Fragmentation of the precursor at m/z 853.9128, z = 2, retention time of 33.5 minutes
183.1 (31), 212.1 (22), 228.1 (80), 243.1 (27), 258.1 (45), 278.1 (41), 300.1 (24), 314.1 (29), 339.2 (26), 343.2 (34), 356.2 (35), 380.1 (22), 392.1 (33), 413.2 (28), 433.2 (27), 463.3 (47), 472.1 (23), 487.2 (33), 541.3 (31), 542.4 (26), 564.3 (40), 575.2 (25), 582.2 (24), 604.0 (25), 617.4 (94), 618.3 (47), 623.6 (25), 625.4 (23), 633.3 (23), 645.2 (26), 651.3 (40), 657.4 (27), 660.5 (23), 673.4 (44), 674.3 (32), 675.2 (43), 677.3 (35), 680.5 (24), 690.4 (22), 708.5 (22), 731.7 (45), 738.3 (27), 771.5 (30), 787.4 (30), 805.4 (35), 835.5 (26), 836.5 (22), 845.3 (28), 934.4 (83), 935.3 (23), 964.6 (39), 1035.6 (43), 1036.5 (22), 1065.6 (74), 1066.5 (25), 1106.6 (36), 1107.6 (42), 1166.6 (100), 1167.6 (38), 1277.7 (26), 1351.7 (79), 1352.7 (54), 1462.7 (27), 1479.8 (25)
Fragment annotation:
228.1 → b2
278.1 → y2
339.2 → b3-NH3
356.2 → b3
392.1 → y3
413.2 → b4
463.3 → y4
541.3 → b5
564.3 → y5
625.4 → b6-NH3
677.3 → y6
787.4 → y7-H2O
805.4 → y7
845.3 → prec-H2O++
934.4 → y8
935.3 → y8 isotope
1065.6 → y9
1066.5 → y9 isotope
1166.6 → y10
1167.6 → y10 isotope
1277.7 → y11-NH3
1351.7 → y12
1352.7 → y12 isotope
1462.7 → y13-NH3
1479.8 → y13
First choice: LNQGQTMEQLTANMK (confident, 99%)
PTMs: none; Molecular formula: C69H119N21O25S2; Monoisotopic mass: 1705.8127 Da; Precursor mass error: -1.0 ppm; Explained intensity: 46%; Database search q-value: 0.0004; Source protein: Peptidase M23 (Ccel_0884, B8I8M3)

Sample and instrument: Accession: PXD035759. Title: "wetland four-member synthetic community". A four-species synthetic wetland community (cellulolytic fermenter, sulfate reducer, hydrogenotrophic and acetoclastic methanogens) was grown on cellulose for 7 days, with or without daily sulfate addition, to study cross-feeding and the response to sulfate intrusion. Protein cleavage by trypsin. Tandem mass spectra were obtained on LTQ Orbitrap Elite by means of HCD fragmentation. Fragment tolerance: 0.5 m/z.